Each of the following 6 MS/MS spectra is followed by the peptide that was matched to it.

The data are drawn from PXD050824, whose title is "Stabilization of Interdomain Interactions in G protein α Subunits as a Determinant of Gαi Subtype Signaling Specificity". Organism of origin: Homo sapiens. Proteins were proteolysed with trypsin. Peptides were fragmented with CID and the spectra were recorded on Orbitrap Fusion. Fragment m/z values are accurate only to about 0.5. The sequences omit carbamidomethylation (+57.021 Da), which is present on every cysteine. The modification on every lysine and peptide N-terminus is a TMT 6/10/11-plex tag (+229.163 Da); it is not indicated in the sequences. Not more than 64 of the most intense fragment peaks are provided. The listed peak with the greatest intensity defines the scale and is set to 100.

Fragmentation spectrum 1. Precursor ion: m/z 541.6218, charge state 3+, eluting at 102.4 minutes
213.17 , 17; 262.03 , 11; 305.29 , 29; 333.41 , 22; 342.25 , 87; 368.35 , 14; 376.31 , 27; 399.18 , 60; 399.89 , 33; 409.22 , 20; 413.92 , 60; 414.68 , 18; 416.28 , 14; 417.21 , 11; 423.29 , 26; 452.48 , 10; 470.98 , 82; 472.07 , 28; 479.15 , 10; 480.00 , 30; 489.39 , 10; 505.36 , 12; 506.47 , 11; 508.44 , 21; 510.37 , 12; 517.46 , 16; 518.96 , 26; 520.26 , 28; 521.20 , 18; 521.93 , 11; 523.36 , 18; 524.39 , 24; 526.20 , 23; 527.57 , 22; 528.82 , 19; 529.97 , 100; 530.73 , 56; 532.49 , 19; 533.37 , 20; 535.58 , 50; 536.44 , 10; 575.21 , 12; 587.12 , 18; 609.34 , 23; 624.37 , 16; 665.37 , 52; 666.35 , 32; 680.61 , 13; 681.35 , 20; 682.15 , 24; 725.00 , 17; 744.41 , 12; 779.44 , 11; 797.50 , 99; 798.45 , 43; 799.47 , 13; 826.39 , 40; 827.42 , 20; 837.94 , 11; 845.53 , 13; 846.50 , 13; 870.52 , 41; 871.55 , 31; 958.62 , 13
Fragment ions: 262.03: y2, 797.50: y7, 399.18: y7^2, 479.15: y8^2, 609.34: b4, 826.39: b6, 413.92: b6^2, 518.96: b8^2, 681.35: b11^2, 725.00: b12^2, 535.58: precursor-H2O^3, 798.45: y7 isotope, 827.42: b6 isotope
First choice: GPPQGCPLDPLSR
Estimated probability: 0.99

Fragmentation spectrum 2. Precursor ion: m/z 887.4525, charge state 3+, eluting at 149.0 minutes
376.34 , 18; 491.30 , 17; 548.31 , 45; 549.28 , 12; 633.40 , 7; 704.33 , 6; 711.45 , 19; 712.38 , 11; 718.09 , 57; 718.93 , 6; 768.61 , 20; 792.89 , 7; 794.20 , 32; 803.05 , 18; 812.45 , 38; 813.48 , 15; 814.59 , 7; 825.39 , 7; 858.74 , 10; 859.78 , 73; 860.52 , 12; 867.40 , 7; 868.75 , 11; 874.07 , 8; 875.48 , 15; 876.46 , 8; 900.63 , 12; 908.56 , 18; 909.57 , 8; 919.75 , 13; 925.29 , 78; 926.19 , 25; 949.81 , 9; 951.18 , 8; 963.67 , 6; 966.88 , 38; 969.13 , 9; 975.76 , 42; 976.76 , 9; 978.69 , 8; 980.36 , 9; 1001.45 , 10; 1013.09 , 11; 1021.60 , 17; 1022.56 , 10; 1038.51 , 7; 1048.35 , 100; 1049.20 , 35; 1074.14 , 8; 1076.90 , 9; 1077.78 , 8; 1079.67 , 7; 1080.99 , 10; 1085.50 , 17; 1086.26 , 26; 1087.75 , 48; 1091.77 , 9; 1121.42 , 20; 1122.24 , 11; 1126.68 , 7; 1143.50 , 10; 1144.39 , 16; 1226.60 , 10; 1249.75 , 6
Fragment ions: 491.30: y4, 548.31: y5, 711.45: y6, 812.45: y7, 1038.51: y9, 1226.60: y11, 908.56: b6, 1021.60: b7, 718.09: b11^2, 768.61: b12^2, 868.75: b14^2, 925.29: b15^2, 975.76: b16^2, 1085.50: b18^2, 1121.42: b19^2, 803.05: b13-H2O^2, 859.78: b14-H2O^2, 966.88: b16-H2O^2, 1048.35: b17-H2O^2, 549.28: y5 isotope, 712.38: y6 isotope, 813.48: y7 isotope, 909.57: b6 isotope, 1022.56: b7 isotope
First choice: TVDFSEIGEQVTSLITYGAMNR
Estimated probability: 0.90

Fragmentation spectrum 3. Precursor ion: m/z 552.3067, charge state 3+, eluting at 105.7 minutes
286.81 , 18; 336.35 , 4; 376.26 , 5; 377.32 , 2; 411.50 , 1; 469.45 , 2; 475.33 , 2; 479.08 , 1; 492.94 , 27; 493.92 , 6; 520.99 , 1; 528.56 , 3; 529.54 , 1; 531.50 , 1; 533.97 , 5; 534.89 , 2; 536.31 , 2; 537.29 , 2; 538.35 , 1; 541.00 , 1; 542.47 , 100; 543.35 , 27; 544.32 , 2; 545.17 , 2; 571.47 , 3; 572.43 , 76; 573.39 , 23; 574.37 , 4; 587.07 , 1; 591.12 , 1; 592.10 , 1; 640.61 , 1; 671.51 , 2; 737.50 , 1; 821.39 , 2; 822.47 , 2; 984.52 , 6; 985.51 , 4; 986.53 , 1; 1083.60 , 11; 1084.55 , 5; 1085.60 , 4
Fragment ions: 376.26: y1, 475.33: y2, 572.43: y3, 286.81: y3^2, 336.35: y4^2, 821.39: b5, 984.52: b6, 492.94: b6^2, 1083.60: b7, 542.47: b7^2, 377.32: y1 isotope, 573.39: y3 isotope, 822.47: b5 isotope, 985.51: b6 isotope, 1084.55: b7 isotope
First choice: MMSNQYVPVK
Estimated probability: 0.99

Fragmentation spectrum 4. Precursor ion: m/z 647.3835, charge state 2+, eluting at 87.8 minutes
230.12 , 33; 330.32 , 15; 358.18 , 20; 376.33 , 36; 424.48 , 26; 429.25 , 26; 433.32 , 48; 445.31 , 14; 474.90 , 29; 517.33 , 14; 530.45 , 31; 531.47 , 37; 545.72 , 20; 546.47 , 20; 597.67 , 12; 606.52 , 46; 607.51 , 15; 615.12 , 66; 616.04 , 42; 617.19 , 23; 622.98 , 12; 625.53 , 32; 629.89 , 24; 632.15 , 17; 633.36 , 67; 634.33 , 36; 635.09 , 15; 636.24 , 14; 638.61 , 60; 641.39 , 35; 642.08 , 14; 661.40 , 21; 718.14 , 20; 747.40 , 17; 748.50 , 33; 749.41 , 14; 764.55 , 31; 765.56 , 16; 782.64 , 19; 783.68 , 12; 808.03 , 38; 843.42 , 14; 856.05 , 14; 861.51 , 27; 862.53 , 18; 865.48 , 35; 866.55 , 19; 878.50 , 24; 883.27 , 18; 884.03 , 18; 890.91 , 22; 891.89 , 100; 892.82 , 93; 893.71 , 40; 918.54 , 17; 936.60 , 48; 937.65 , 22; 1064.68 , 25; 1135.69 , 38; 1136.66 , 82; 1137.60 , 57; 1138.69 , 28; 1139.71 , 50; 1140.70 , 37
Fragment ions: 376.33: y1, 433.32: y2, 546.47: y3, 633.36: y4, 764.55: y5, 865.48: y6, 936.60: y7, 358.18: b2, 429.25: b3, 530.45: b4, 661.40: b5, 748.50: b6, 861.51: b7, 918.54: b8, 843.42: b7-H2O, 330.32: a2, 638.61: precursor-H2O^2, 634.33: y4 isotope, 749.41: b6 isotope, 765.56: y5 isotope, 862.53: b7 isotope, 866.55: y6 isotope, 937.65: y7 isotope
First choice: GAATMSLGK
Estimated probability: 0.99

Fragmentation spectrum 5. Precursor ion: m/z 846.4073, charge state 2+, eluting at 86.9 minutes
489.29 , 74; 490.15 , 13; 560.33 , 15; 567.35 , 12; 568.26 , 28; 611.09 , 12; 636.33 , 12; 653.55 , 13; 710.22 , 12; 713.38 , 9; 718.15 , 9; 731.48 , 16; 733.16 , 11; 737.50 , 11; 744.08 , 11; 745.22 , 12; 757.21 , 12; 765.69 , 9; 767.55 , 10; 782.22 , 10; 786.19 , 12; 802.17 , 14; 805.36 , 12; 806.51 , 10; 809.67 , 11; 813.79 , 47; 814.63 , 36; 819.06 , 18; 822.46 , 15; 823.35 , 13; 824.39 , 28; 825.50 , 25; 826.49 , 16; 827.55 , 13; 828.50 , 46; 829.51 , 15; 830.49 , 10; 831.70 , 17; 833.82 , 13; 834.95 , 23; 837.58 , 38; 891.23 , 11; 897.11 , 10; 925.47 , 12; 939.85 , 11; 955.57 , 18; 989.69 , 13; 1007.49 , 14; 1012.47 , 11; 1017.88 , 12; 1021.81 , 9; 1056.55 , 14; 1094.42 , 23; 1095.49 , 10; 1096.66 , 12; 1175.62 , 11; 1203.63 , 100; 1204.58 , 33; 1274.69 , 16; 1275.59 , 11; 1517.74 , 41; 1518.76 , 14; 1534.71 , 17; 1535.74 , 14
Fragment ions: 767.55: y6, 955.57: y8, 1056.55: y9, 1203.63: y10, 489.29: b3, 636.33: b4, 737.50: b5, 925.47: b7, 1012.47: b8, 1175.62: b9, 1274.69: b10, 1517.74: b12, 837.58: precursor-H2O^2, 490.15: b3 isotope, 1204.58: y10 isotope, 1275.59: b10 isotope, 1518.76: b12 isotope
First choice: SGDFTTSSYVQDR
Estimated probability: 0.98

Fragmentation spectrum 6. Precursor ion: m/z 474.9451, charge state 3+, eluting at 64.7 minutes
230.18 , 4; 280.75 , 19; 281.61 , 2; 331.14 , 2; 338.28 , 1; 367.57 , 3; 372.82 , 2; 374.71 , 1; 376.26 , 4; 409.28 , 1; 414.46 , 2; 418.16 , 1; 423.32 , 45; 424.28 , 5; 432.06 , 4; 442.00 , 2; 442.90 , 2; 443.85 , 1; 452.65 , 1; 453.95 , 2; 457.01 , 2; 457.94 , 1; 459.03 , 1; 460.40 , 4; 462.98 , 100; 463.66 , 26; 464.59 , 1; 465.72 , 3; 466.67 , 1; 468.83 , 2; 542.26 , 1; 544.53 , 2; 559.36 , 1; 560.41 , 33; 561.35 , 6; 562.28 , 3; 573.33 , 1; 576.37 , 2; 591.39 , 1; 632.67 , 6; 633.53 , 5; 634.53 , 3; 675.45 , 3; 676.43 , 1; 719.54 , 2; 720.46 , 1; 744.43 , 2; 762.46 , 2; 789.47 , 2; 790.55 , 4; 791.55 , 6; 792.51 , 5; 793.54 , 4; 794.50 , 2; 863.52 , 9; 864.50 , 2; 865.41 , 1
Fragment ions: 376.26: y1, 560.41: y3, 280.75: y3^2, 675.45: b5, 762.46: b6, 863.52: b7, 423.32: b7-H2O^2, 561.35: y3 isotope, 676.43: b5 isotope, 864.50: b7 isotope
First choice: TSSAVSTPSK
Estimated probability: 0.99